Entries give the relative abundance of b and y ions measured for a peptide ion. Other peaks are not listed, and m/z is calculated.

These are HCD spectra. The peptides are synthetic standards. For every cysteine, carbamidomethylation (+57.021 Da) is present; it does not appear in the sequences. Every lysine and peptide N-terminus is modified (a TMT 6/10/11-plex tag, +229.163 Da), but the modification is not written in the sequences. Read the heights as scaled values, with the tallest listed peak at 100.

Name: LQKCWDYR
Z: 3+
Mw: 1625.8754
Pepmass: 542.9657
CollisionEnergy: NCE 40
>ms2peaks
175.119;22 y1,338.182;100 y2
343.254;8 b1,414.789;6 b3++
453.209;1 y3,471.313;6 b2
494.804;7 b4++,587.844;2 b5++
639.289;1 y4,642.821;2 y7++
645.357;30 b6++,726.889;2 b7++
799.319;2 y5

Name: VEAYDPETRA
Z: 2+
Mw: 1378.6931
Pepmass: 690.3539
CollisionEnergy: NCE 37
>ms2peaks
246.156;2 y2,329.239;12 b1
347.204;23 y3,458.281;13 b2
529.318;13 b3,573.299;100 y5
645.830;2 b9++,692.382;8 b4
807.409;82 b5,851.389;4 y7
922.427;5 y8,1033.504;4 b7
1051.469;4 y9

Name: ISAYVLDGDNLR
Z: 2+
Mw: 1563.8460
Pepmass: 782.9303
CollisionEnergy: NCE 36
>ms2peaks
175.119;32 y1,288.203;6 y2
343.254;32 b1,402.246;60 y3
430.286;20 b2,501.323;26 b3
517.273;2 y4,574.294;100 y5
664.387;39 b4,689.321;22 y6
763.455;30 b5,802.405;7 y7
876.539;12 b6,901.474;4 y8
991.566;17 b7,1048.588;1 b8
1064.537;5 y9,1135.574;4 y10
1163.615;5 b9,1222.606;14 y11
1277.657;2 b10,1390.742;2 b11

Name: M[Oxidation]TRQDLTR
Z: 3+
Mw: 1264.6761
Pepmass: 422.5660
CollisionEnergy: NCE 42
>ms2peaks
175.119;100 y1,276.167;30 y2
377.206;5 b1,389.251;61 y3
394.722;91 y6++,439.224;7 b5++
445.246;23 y7++,504.278;26 y4
632.336;26 y5

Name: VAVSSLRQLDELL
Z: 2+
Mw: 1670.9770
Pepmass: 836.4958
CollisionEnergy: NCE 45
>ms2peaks
132.102;5 y1,245.186;7 y2
329.239;94 b1,400.276;100 b2
471.800;26 b7++,499.344;62 b3
535.830;8 b8++,586.376;47 b4
649.885;45 b10++,673.408;64 b5
714.406;12 b11++,786.492;23 b6
886.499;12 y7,942.593;9 b7
999.583;10 y8,1070.652;6 b8
1343.753;8 y12

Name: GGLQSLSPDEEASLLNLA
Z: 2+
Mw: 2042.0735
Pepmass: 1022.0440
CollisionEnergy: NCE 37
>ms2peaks
203.139;4 y2,287.192;3 b1
317.182;1 y3,344.213;5 b2
457.297;13 b3,585.356;30 b4
672.388;32 b5,785.472;58 b6
872.504;100 b7,1084.584;10 b9
1213.626;7 b10,1342.669;5 b11
1413.706;3 b12,1500.738;2 b13

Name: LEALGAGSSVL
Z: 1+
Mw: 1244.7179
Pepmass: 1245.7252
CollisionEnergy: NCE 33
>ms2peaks
343.254;29 b1,472.297;73 b2
543.334;100 b3,590.314;2 y7
656.418;85 b4,703.398;3 y8
713.440;66 b5,774.436;1 y9
784.477;54 b6,841.498;30 b7
928.530;29 b8,1015.562;34 b9
1114.631;20 b10

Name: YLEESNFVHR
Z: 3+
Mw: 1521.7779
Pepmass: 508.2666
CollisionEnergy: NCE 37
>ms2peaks
156.593;9 y2++,175.119;82 y1
206.127;4 y3++,279.661;7 y4++
312.178;66 y2,336.682;2 y5++
380.198;2 y6++,393.234;69 b1
411.246;63 y3,444.720;1 y7++
506.318;92 b2,558.315;51 y4
635.360;100 b3,672.358;30 y5
759.390;24 y6,764.403;52 b4
851.435;20 b5,888.432;8 y7
965.478;25 b6,1017.475;2 y8
1112.546;5 b7

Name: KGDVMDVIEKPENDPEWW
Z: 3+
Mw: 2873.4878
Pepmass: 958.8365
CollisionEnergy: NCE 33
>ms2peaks
205.097;11 y1,294.218;1 b1++
380.242;47 b3++,391.176;29 y2
429.776;8 b4++,495.296;11 b5++
552.810;100 b6++,587.428;7 b1
602.344;43 b7++,617.272;16 y4
644.450;1 b2,658.886;19 b8++
723.407;15 b9++,732.299;1 y5
759.477;12 b3,858.545;3 b4
902.036;62 b10++,943.462;2 y13++
950.563;1 b11++,989.585;2 b5
1015.084;6 b12++,1072.105;8 b13++
1072.437;5 y8,1104.612;12 b6
1129.619;40 b14++,1178.145;2 b15++
1203.681;5 b7,1242.667;30 b16++
1316.765;3 b8,1335.706;1 b17++
1429.695;2 y9,1445.807;4 b9
1558.738;1 y10